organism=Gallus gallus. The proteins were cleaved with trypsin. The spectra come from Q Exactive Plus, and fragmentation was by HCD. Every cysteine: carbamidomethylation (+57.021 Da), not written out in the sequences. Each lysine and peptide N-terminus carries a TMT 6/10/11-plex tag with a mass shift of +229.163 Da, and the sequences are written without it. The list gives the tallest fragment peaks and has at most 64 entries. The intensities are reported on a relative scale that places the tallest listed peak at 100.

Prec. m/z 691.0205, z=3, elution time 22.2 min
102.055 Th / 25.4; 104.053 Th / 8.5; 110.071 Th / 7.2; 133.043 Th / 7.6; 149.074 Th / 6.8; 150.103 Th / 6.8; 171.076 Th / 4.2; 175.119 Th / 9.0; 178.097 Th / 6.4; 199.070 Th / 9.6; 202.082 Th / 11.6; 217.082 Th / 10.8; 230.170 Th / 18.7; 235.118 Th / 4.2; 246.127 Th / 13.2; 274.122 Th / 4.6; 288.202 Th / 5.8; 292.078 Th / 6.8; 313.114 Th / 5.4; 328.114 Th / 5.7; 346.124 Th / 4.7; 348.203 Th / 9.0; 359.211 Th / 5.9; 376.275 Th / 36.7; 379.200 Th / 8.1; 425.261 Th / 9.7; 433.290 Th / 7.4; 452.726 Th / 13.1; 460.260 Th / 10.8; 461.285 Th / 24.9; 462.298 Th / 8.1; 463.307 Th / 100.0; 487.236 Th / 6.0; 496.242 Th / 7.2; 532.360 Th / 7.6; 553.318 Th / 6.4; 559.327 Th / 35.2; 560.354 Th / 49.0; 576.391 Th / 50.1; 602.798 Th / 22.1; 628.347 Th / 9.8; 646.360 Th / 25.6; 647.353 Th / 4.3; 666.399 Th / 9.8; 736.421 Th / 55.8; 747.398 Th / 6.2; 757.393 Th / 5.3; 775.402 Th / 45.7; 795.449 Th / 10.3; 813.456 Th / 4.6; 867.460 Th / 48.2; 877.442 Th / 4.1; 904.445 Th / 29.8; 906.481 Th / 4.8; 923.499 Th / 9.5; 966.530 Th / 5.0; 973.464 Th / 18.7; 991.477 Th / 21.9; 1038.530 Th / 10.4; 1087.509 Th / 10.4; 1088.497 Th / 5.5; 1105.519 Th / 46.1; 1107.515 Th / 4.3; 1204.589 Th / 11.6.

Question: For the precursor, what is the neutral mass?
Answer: 2070.040 Da, calculated as (m/z − 1.00728) × 3.

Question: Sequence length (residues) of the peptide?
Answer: Residues: 14.

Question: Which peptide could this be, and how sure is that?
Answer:
#1 ETVSEESNVMCLSK: high

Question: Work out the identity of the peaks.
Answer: 102.055 = imm(E), 104.053 = imm(M), 133.043 = imm(C(cam)), 199.070 = internal SE-18, 202.082 = internal SN, 217.082 = internal SE, 230.170 = intact tag, 246.127 = internal CL-28, 274.122 = internal CL, 292.078 = internal MC, 328.114 = internal SEE-18, 346.124 = internal SEE, 359.211 = b1, 376.275 = y1, 460.260 = b2, 463.307 = y2, 559.327 = b3, 576.391 = y3, 628.347 = b4-18, 646.360 = b4, 736.421 = y4, 757.393 = b5-18, 775.402 = b5, 867.460 = y5, 904.445 = b6, 966.530 = y6, 973.464 = b7-18, 991.477 = b7, 1087.509 = b8-18, 1088.497 = b8-17, 1105.519 = b8, 1204.589 = b9

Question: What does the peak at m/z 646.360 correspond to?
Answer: The peak at m/z 646.360 is b4: the first 4 residues (ETVS), charge 1+.

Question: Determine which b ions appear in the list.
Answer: b1, b2, b3, b4, b5, b6, b7, b8 and b9.

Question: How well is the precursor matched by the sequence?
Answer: Calculation gives m/z 691.0199, hence an error of +0.9 ppm.